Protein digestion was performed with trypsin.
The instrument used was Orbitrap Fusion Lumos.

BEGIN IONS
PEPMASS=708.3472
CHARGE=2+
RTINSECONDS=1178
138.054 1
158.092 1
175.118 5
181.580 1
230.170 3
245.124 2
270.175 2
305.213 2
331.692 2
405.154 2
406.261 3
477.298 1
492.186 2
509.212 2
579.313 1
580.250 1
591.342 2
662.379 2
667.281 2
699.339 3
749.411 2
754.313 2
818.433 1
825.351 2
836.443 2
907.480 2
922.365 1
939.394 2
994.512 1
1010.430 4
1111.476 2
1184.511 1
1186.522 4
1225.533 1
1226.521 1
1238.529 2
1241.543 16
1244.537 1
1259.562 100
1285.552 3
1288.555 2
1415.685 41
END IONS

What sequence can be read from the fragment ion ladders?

Precursor m/z = 708.3472, charge = 2+, neutral mass = 1414.680 Da.

y ladder (C-terminus first), start = water + proton (19.018):
y1 175.118: +156.100 = R
y? 509.212: +334.094 = unidentified residues
y? 580.250: +71.038 = A
y? 667.281: +87.031 = S
y? 754.313: +87.032 = S
y? 825.351: +71.038 = A
y? 939.394: +114.043 = N
y? 1010.430: +71.036 = A
Remaining mass between the last y ion and MH+: 405.26 = T with the terminal +304.21

b ladder from the N-terminus, baseline proton = 1.007:
b1 406.261: +405.254 = T with the terminal +304.21
b2 477.298: +71.037 = A
b3 591.342: +114.044 = N
b4 662.379: +71.037 = A
b5 749.411: +87.032 = S
b6 836.443: +87.032 = S
b7 907.480: +71.037 = A
b8 994.512: +87.032 = S
Between the last b ion and the whole peptide (MH+ - H2O): 403.16 = unidentified residues

From b 994.512, y 175.118 and the neutral mass: 247.06 = maybe C(+57.02) + S; order not shown

Sequence with mass gaps: [TMTpro]-TANASSAS(247.06 Da)R.

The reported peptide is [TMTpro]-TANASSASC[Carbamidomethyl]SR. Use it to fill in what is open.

247.06 = C[Carbamidomethyl]S (calculated 247.063)
Peptide mass: 1414.680 Da (calculated).

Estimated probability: 99%
Matched peaks: 175.118 = y1, 509.212 = y4, 580.250 = y5, 667.281 = y6, 754.313 = y7, 825.351 = y8, 939.394 = y9, 1010.430 = y10, 406.261 = b1, 477.298 = b2, 591.342 = b3, 662.379 = b4, 749.411 = b5, 836.443 = b6, 907.480 = b7, 994.512 = b8, 158.092 = y1-NH3, 245.124 = y2-NH3, 405.154 = y3-NH3, 492.186 = y4-NH3, 922.365 = y9-NH3, 818.433 = b6-H2O, 699.339 = p-H2O++, 1415.685 = p, 305.213 = intact tag